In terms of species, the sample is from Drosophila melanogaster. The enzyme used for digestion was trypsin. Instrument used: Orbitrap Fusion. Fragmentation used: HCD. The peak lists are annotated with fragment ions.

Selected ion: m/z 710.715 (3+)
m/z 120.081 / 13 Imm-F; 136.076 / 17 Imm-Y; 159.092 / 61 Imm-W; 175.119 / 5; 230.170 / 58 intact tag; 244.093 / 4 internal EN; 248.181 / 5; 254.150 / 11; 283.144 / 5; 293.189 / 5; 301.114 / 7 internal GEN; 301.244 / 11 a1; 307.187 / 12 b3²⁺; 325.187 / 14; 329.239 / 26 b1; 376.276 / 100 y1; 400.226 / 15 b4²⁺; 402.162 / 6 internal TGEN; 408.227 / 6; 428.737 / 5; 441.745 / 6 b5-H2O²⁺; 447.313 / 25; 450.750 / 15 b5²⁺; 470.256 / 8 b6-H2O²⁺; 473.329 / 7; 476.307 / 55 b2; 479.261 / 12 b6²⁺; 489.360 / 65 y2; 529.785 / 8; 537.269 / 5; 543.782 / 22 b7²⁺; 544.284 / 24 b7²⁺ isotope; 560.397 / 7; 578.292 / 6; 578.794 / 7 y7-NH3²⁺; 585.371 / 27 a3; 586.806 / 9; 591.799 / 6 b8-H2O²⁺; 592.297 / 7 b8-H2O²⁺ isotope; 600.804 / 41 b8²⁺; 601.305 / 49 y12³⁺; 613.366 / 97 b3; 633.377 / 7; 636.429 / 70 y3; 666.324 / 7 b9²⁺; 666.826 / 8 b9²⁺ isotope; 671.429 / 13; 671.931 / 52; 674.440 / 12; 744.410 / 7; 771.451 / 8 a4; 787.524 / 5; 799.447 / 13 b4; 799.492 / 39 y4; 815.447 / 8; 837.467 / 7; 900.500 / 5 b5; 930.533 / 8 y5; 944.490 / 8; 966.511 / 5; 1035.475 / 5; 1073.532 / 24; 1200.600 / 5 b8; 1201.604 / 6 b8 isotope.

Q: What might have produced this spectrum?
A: [TMT6plex]-VFHWTGENMYFIK[TMT6plex]
Probability: 99%